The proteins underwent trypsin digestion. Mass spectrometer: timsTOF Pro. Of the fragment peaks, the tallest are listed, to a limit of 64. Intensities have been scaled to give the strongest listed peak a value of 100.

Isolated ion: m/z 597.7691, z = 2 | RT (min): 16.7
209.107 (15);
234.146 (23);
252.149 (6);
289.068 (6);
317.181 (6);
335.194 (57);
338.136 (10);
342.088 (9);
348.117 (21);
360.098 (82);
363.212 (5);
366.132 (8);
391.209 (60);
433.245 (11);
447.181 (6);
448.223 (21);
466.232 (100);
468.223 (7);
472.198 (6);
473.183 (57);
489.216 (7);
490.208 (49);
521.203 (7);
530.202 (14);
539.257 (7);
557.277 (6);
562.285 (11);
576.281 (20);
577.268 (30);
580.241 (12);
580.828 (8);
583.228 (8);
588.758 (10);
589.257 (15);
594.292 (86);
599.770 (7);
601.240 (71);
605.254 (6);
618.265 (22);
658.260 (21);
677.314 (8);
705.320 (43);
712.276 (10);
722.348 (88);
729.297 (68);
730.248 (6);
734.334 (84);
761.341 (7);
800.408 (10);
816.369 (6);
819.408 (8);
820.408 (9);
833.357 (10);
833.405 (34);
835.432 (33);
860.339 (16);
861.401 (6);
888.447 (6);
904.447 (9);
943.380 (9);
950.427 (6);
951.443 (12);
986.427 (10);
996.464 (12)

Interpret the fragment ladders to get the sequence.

The precursor appears at m/z 597.7691 with charge 2+; its neutral mass is 1193.524 Da.

y ions in order from the C-terminus, measured from water plus a proton (19.018):
y2 234.146: +215.128 = a gap that could be K + S
y3 335.194: +101.048 = T
y4 466.232: +131.038 = M
y5 594.292: +128.060 = Q
y6 722.348: +128.056 = Q
y7 835.432: +113.084 = L/I
y8 986.427: +150.995 = C(+47.98)
From the last y ion to the whole peptide (MH+): 208.10 = a gap that could be A + H

Start at 1.007 (a proton) and follow the b series from the N-terminus:
b2 209.107: +208.100 = a gap that could be A + H
b3 360.098: +150.991 = C(+47.98)
b4 473.183: +113.085 = L/I
b5 601.240: +128.057 = Q
b6 729.297: +128.057 = Q
b7 860.339: +131.042 = M
From the last b ion to the whole peptide (MH+ - H2O): 316.18 = a stretch of undetermined residues

Result: {208.100}C[Trioxidation]LQQMT{215.128}, incomplete where a mass is shown. L is written for L/I.

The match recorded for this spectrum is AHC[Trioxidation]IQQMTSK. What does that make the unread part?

The gap of 208.100 is AH, calculated 208.096.
The gap of 215.128 is SK, calculated 215.127.
Calculated mass 1193.517 Da; observed 1193.524 Da.

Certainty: 0.90
Matched peaks: y2 234.146, y3 335.194, y4 466.232, y5 594.292, y6 722.348, y7 835.432, y8 986.427, b2 209.107, b3 360.098, b4 473.183, b5 601.240, b6 729.297, b7 860.339, y3-H2O 317.181, y4-H2O 448.223, y5-H2O 576.281, y5-NH3 577.268, y6-NH3 705.320, b3-H2O 342.088, b5-H2O 583.228, b6-NH3 712.276, b8-H2O 943.380, b8-H2O++ 472.198, precursor-H2O++ 588.758, precursor-NH3++ 589.257, int(QQMT) 489.216, int(C[Trioxidation]IQQ) 521.203, int(HC[Trioxidation]IQ) 530.202